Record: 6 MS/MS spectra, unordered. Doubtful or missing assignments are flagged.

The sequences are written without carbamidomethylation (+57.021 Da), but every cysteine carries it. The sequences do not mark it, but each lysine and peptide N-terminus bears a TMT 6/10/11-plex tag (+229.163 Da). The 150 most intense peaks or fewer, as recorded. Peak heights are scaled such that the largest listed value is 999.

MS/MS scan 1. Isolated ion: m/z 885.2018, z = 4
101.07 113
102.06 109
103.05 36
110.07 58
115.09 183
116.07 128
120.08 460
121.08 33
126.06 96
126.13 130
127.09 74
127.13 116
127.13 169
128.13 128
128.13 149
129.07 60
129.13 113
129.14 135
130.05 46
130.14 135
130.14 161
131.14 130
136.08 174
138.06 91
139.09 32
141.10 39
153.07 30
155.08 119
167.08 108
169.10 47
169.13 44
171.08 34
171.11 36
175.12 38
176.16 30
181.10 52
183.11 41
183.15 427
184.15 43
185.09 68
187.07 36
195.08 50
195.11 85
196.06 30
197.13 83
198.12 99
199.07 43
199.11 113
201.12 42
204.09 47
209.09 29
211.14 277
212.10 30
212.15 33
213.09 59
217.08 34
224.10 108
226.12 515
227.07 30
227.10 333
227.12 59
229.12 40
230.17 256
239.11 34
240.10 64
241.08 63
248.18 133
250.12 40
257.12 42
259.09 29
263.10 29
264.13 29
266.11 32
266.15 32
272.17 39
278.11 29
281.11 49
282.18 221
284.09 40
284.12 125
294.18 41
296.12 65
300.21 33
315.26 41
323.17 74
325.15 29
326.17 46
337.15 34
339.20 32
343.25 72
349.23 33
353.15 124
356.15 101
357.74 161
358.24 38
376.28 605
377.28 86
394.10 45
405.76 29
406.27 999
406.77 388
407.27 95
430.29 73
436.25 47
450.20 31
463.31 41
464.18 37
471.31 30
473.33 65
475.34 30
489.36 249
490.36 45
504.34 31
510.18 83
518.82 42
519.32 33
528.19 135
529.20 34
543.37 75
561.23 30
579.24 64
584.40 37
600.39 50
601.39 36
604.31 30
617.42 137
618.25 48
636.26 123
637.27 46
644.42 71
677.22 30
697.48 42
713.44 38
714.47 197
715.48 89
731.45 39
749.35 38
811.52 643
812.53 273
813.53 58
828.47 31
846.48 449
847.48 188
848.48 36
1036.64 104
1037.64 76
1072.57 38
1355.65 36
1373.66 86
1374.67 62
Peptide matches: unassigned

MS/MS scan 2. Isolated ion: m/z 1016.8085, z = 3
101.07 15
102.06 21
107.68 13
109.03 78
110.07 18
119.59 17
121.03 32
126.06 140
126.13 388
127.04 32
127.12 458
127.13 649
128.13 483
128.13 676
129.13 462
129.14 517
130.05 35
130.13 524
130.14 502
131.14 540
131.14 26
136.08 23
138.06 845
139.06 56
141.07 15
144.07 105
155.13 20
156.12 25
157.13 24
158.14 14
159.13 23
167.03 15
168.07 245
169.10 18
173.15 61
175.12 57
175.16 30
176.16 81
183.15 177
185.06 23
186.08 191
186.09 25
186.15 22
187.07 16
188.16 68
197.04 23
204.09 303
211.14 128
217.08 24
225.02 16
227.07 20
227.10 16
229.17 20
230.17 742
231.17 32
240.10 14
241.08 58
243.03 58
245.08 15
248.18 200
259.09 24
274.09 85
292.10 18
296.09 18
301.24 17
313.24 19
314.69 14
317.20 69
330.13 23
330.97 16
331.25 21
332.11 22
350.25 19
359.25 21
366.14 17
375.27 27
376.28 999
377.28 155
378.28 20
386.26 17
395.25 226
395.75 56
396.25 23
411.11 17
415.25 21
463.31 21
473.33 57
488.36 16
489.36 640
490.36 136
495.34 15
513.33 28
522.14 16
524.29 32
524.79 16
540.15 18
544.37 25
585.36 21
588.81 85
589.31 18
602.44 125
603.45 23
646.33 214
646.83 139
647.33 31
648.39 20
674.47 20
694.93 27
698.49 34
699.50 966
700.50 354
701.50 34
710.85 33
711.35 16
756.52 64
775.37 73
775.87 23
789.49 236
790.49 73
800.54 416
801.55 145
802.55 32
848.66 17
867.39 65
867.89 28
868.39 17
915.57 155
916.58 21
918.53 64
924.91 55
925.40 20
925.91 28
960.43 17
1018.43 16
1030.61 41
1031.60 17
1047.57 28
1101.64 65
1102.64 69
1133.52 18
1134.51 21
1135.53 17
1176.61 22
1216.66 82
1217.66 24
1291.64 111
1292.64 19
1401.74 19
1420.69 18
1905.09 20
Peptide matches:
* SKDEEEDEES(ph)DDADDTPILK selected as M+1 0.99
Explained peaks:
- imm. E, 102.06
- tag reporter, 126.13
- tag reporter, 127.12
- tag reporter, 127.13
- tag reporter, 128.13
- tag reporter, 128.13
- tag reporter, 129.13
- tag reporter, 129.14
- tag reporter, 130.13
- tag reporter, 130.14
- tag reporter, 131.14
- tag reporter, 131.14
- internal PI-CO, 183.15
- internal DA, 187.07
- internal PI, 211.14
- internal DT, 217.08
- internal DE-H2O, 227.07
- tag ion, 230.17
- tag ion isotope, 231.17
- internal EE-H2O, 241.08
- internal DE, 245.08
- internal EE, 259.09
- b1, 317.20
- internal DDT, 332.11
- y4^2, 350.25
- y1-NH3, 359.25
- y1, 376.28
- y1 isotope, 377.28
- y1 2nd isotope, 378.28
- b3^2, 395.25
- b3^2 isotope, 395.75
- b3^2 2nd isotope, 396.25
- y2, 489.36
- y2 isotope, 490.36
- b5^2, 524.29
- b5^2 isotope, 524.79
- b6^2, 588.81
- b6^2 isotope, 589.31
- y3, 602.44
- y3 isotope, 603.45
- b7^2, 646.33
- b7^2 isotope, 646.83
- b7^2 2nd isotope, 647.33
- b2, 674.47
- y4, 699.50
- y4 isotope, 700.50
- y4 2nd isotope, 701.50
- b8^2, 710.85
- b8^2 isotope, 711.35
- b9^2, 775.37
- b9^2 isotope, 775.87
- b3, 789.49
- b3 isotope, 790.49
- y5, 800.54
- y5 isotope, 801.55
- y5 2nd isotope, 802.55
- b11-H3PO4^2, 867.39
- b11-H3PO4^2 isotope, 867.89
- b11-H3PO4^2 2nd isotope, 868.39
- y6, 915.57
- y6 isotope, 916.58
- b4, 918.53
- b12-H3PO4^2, 924.91
- b12-H3PO4^2 isotope, 925.40
- b12-H3PO4^2 2nd isotope, 925.91
- b13-H3PO4^2, 960.43
- y7, 1030.61
- y7 isotope, 1031.60
- b5, 1047.57
- y8, 1101.64
- y8 isotope, 1102.64
- b6, 1176.61
- y9, 1216.66
- y9 isotope, 1217.66
- b7, 1291.64
- b7 isotope, 1292.64
- b8, 1420.69

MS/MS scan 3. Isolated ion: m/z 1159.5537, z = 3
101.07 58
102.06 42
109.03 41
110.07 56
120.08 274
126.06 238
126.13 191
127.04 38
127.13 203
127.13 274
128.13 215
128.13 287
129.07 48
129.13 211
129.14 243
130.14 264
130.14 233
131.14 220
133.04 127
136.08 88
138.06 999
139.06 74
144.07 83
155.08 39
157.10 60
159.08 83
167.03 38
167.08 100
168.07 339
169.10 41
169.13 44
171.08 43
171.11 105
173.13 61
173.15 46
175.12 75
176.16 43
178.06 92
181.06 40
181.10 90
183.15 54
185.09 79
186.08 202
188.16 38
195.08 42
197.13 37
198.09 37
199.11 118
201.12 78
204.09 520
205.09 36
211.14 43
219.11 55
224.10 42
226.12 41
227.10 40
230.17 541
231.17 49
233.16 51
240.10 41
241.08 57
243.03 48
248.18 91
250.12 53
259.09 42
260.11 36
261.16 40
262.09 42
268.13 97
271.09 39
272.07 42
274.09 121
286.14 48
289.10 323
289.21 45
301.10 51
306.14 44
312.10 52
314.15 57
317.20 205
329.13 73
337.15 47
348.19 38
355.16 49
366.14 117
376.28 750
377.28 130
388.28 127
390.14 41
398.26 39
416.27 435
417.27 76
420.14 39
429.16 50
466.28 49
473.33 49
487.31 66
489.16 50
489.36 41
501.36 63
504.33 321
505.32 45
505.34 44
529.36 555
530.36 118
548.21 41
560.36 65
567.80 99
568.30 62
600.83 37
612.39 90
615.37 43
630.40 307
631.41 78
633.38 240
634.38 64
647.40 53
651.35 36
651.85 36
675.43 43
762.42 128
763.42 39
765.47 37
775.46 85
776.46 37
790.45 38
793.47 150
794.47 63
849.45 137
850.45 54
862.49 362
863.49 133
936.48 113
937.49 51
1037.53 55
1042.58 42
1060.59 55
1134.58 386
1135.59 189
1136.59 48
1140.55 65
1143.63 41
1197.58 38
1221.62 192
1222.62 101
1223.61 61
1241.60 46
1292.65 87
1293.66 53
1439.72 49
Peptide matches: unknown

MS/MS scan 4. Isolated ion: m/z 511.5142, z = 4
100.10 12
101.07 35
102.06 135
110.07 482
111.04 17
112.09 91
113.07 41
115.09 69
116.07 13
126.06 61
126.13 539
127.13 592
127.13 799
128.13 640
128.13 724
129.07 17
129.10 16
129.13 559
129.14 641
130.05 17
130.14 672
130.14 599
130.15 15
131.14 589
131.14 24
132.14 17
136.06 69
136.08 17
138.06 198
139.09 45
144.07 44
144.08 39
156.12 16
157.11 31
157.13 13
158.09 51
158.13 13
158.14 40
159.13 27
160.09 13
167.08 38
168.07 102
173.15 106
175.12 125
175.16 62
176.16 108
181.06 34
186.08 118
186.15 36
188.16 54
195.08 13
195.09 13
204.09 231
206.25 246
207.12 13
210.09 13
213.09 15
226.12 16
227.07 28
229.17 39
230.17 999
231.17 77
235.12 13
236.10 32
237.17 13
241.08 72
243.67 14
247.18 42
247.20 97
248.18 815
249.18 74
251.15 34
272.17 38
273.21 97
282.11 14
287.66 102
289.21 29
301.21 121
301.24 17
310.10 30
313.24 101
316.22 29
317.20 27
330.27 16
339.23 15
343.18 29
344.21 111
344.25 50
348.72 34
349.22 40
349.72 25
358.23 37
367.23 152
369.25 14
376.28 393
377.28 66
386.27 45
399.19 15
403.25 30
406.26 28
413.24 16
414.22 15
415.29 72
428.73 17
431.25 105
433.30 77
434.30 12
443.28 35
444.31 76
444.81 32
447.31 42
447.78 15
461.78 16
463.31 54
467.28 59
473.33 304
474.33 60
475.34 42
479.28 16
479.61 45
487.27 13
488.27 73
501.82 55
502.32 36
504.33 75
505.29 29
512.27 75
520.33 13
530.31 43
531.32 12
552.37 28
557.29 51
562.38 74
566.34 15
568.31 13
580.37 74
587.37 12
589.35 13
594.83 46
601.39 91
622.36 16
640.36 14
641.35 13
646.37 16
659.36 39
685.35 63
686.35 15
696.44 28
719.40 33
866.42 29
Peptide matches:
* NSGS(ph)QEEDGKPK 0.99
Explained peaks:
- imm. Q, 101.07
- imm. E, 102.06
- tag reporter, 126.13
- tag reporter, 127.13
- tag reporter, 127.13
- tag reporter, 128.13
- tag reporter, 128.13
- tag reporter, 129.13
- tag reporter, 129.14
- tag reporter, 130.14
- tag reporter, 130.14
- tag reporter, 130.15
- tag reporter, 131.14
- tag reporter, 131.14
- tag reporter isotope, 132.14
- tag ion, 230.17
- tag ion isotope, 231.17
- y2^2, 237.17
- a1, 316.22
- b1, 344.21
- y1, 376.28
- y1 isotope, 377.28
- a2, 403.25
- b2-H2O, 413.24
- b2-NH3, 414.22
- b2, 431.25
- y4^2, 444.31
- y4^2 isotope, 444.81
- y2, 473.33
- y2 isotope, 474.33
- b3, 488.27
- y5^2, 501.82
- y5^2 isotope, 502.32
- b4-H3PO4, 557.29
- y6^2, 566.34
- b5-H3PO4, 685.35
- b5-H3PO4 isotope, 686.35

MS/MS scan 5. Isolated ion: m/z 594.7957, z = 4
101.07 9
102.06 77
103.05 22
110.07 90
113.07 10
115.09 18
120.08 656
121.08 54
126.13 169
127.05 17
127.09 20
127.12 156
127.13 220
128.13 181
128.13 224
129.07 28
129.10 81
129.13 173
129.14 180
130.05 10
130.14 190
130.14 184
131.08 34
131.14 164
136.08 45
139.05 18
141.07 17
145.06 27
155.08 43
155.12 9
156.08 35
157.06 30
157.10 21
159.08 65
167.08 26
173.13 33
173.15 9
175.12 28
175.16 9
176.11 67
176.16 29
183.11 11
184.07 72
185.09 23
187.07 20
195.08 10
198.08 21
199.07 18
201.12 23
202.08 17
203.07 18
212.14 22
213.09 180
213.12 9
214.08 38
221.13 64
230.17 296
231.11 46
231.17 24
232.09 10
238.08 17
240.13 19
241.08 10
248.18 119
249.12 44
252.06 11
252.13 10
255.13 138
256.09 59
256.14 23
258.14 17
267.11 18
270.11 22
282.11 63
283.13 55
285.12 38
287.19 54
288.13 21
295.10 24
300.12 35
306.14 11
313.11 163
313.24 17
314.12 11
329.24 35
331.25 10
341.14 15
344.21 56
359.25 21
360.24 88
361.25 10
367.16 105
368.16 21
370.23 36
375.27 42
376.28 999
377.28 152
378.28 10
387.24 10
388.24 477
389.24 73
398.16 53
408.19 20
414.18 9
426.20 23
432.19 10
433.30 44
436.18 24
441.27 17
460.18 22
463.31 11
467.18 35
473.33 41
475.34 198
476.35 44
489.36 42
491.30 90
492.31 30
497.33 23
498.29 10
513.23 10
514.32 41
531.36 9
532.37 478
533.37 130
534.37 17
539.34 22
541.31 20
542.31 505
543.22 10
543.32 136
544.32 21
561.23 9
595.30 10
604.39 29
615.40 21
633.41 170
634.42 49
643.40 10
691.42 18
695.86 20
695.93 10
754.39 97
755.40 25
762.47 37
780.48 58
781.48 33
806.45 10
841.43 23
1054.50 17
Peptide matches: none found

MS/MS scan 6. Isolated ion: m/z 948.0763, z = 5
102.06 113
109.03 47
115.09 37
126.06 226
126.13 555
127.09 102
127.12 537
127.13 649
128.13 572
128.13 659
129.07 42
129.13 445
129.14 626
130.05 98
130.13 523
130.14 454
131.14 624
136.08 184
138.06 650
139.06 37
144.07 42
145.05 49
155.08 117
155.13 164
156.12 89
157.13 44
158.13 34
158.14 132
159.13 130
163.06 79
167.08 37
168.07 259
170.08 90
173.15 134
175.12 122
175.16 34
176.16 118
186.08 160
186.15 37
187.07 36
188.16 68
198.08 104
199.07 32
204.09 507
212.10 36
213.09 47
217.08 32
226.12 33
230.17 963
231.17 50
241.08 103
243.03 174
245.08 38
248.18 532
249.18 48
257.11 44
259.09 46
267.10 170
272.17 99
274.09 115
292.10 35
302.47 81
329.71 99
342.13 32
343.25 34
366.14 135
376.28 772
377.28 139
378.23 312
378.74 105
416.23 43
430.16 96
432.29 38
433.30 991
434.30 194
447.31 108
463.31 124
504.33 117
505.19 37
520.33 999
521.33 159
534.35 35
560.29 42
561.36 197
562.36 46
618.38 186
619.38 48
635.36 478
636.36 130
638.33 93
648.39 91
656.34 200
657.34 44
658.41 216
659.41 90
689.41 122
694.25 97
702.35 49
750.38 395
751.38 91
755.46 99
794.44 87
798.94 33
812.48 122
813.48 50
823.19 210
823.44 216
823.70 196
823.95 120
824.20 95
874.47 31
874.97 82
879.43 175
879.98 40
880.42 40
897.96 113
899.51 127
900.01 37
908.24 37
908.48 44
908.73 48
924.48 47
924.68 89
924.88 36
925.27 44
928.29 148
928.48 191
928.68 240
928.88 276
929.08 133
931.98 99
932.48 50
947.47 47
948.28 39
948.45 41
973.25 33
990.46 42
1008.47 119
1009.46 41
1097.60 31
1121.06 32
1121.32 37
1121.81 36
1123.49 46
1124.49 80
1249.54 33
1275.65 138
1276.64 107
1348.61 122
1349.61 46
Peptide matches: no reliable match

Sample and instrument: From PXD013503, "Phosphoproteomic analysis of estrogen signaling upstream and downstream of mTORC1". The biological source of the sample is Homo sapiens. Data were collected on Q Exactive.